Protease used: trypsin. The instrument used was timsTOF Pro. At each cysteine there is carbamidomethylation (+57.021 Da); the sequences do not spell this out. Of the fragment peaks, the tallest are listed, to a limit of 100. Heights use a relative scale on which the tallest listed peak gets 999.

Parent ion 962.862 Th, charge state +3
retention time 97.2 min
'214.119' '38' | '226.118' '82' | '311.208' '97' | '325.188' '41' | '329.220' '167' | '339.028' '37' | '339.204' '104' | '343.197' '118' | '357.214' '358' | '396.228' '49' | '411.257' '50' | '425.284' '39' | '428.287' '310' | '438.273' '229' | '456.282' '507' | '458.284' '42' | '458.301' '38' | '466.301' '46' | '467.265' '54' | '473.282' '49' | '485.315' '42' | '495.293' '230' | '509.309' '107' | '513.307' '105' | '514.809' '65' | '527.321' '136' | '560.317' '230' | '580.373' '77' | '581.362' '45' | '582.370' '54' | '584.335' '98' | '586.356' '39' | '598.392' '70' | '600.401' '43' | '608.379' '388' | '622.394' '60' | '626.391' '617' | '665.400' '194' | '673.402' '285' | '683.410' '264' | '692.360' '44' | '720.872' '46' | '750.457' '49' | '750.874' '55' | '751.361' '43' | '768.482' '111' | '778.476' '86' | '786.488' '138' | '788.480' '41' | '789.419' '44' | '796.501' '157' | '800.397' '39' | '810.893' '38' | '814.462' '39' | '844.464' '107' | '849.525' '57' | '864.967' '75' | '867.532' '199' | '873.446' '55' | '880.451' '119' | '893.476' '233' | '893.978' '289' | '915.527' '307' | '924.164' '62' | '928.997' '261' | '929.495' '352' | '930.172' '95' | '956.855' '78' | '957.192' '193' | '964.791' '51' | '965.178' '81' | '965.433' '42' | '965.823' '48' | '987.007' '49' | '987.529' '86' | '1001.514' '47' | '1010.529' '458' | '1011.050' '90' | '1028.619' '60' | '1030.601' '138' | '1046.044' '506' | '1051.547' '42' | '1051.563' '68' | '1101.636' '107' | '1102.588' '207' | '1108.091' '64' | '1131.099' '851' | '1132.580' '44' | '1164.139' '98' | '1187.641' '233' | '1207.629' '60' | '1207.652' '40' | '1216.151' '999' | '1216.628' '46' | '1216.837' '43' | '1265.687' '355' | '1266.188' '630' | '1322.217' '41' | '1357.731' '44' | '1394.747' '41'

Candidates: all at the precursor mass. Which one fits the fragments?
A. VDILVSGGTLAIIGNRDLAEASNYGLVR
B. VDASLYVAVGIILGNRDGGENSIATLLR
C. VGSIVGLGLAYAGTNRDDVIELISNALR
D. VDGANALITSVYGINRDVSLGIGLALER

C; VGSIVGLGLAYAGTNRDDVIELISNALR. A count of matched b and y ions gives 1 for A, 0 for B, 31 for C and 3 for D.

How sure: confident, 99%
Fragment matches: {"y4": 473.28, "y5": 560.32, "y6": 673.40, "y7": 786.49, "y8": 915.53, "y9": 1028.62, "y9++": 514.81, "y12": 1357.73, "y15++": 864.97, "y16++": 893.48, "y17++": 929.00, "y18++": 1010.53, "y19++": 1046.04, "y20++": 1102.59, "y21++": 1131.10, "y22++": 1187.64, "y23++": 1216.15, "y24++": 1265.69, "y25++": 1322.22, "b4": 357.21, "b5": 456.28, "b6": 513.31, "b7": 626.39, "b8": 683.41, "b9": 796.50, "b10": 867.53, "b11": 1030.60, "b12": 1101.64, "b18++": 880.45, "b23++": 1164.14, "b24++": 1207.65, "y7-H2O": 768.48, "y18-H2O++": 1001.51, "y23-NH3++": 1207.63, "b3-H2O": 226.12, "b4-H2O": 339.20, "b5-H2O": 438.27, "b6-H2O": 495.29, "b7-H2O": 608.38, "b8-H2O": 665.40, "b9-H2O": 778.48, "b10-H2O": 849.53, "a4": 329.22, "a5": 428.29, "a7": 598.39, "parent-H2O+++": 956.86, "parent-NH3+++": 957.19, "y16++ 13C": 893.98, "y17++ 13C": 929.50, "y24++ 13C": 1266.19}